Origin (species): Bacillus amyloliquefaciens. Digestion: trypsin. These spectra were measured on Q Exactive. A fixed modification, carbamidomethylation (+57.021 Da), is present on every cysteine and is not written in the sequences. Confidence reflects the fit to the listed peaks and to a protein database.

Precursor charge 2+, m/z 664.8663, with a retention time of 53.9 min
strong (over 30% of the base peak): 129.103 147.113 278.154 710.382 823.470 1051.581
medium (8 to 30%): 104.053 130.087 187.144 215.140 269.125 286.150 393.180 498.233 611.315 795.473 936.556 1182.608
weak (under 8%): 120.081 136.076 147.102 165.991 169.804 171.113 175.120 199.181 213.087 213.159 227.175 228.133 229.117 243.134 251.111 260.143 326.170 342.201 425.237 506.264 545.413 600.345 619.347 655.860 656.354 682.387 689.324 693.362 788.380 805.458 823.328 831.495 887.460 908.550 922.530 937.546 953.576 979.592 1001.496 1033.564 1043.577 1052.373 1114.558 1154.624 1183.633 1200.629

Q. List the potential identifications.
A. {"ERPDLVLLDMK": "almost certain"}

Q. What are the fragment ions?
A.
  1051.581 b9
  278.154 y2
  147.113 y1
  129.103 y1-H2O
  823.470 b7
  710.382 b6
  104.053 imm(M)
  498.233 b4
  130.087 y1-NH3
  269.125 b2-NH3
  611.315 b5
  393.180 y3
  286.150 b2
  936.556 b8
  1182.608 b10
  795.473 a7
  908.550 a8
  506.264 y4
  260.143 y2-H2O
  1043.577 y9
  227.175 internal LL
  656.354 prec-NH3^2
  619.347 y5
  600.345 y10^2
  342.201 internal LLD
  1033.564 b9-H2O
  682.387 a6
  229.117 internal DL
  326.170 internal PDL
  213.087 internal PD
  199.181 internal LL-CO
  1154.624 a10
  425.237 internal PDLV
  805.458 b7-H2O
  693.362 b6-NH3
  831.495 y7
  213.159 internal LV
  655.860 prec-H2O^2

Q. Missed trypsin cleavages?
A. No missed sites.

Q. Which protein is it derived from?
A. Sporulation initiation phosphotransferase Spo0F (spo0F, A0A1Y0XDK4), residues 46 to 56; number of other genes with the same peptide: 1.

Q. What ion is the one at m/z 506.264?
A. The ion observed at m/z 506.264 is y4. It represents the last 4 residues (LDMK), charge 1+.

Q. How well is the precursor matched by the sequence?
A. We calculate m/z 664.8658, so the error is +0.8 ppm.